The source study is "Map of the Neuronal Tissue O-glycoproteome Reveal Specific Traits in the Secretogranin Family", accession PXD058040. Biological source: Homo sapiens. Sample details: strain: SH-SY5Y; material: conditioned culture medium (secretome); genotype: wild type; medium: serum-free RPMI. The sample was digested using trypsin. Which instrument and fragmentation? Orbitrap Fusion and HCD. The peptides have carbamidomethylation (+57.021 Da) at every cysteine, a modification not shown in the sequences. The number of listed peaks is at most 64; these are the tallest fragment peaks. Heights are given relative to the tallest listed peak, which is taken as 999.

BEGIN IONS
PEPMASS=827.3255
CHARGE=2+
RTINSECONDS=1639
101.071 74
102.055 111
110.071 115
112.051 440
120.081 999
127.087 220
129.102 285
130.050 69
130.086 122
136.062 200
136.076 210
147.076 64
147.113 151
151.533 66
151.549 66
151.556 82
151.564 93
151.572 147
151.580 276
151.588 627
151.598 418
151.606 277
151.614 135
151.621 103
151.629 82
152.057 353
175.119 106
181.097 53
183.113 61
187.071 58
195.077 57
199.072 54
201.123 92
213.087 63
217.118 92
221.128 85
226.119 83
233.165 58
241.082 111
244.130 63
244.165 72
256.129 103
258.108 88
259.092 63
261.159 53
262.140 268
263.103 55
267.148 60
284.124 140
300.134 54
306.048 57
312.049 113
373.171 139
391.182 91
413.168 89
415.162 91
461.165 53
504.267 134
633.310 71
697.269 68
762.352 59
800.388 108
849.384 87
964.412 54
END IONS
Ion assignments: 101.071 = Q immonium | 102.055 = E immonium | 120.081 = F immonium | 129.102 = y1-H2O | 130.086 = y1-NH3 | 147.113 = y1 | 199.072 = b2 | 244.130 = y2-H2O | 262.140 = y2 | 373.171 = y3-H2O | 391.182 = y3 | 461.165 = b4 | 504.267 = y4 | 633.310 = y5 | 762.352 = y6 | 849.384 = y7 | 964.412 = y8
Top hit: [Gln->pyro-Glu]-QSFDDNDSEELEDK
Confidence: 99%
Modifications: cyclisation to pyroglutamate on the N-terminus; Calculated mass: 1652.6326 Da; Bond coverage: 10 of 13; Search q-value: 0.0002; Species: Homo sapiens; Order not fixed by the main ion series: Q1-S2, F3-D4, D5-N6